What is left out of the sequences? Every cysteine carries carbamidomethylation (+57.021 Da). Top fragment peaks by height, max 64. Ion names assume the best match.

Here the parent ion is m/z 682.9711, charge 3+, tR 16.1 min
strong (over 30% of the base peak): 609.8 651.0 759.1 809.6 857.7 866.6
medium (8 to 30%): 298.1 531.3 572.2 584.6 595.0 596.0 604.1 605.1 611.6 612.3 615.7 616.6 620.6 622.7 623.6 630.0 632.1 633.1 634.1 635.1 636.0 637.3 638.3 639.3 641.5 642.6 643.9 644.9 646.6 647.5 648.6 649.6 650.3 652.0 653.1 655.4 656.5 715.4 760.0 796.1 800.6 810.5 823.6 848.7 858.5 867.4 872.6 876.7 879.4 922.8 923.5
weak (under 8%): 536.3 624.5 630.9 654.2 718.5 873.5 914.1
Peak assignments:
| m/z | ion |
|---|---|
| 718.5 | y6 |
| 536.3 | y9²⁺ |
| 651.0 | y11²⁺ |
| 715.4 | y12²⁺ |
| 759.1 | y13²⁺ |
| 809.6 | y14²⁺ |
| 866.6 | y15²⁺ |
| 531.3 | b5 |
| 914.1 | y16-H2O²⁺ |
| 298.1 | b3-H2O |
Ranked matches: {"DSLNTSENDSEHQTNVTR": "90%"}
Modified residues: none
Calculated mass: 2045.8886 Da
Intensity explained: 30%
Species: Homo sapiens
Measured neutral mass: 2045.891 Da
Order not shown by the fragments: D1-L3, N8-D9, S10-H12, Q13-R18

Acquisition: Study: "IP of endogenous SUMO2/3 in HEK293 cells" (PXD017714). Sample: Homo sapiens. Sample details: strain: HEK293 Flp-In T-REx; material: cells; genotype: tetracycline-inducible BirA*-glucocorticoid receptor (wild type GR); treatment: vehicle (ethanol); time: 2 h; temperature: heat shock 43 °C; extract: SUMO2/3 immunoprecipitation. Proteolysis: trypsin. Spectra from LTQ Orbitrap Elite, fragmentation method CID. Fragments were measured at unit resolution, so match them within 0.5 m/z.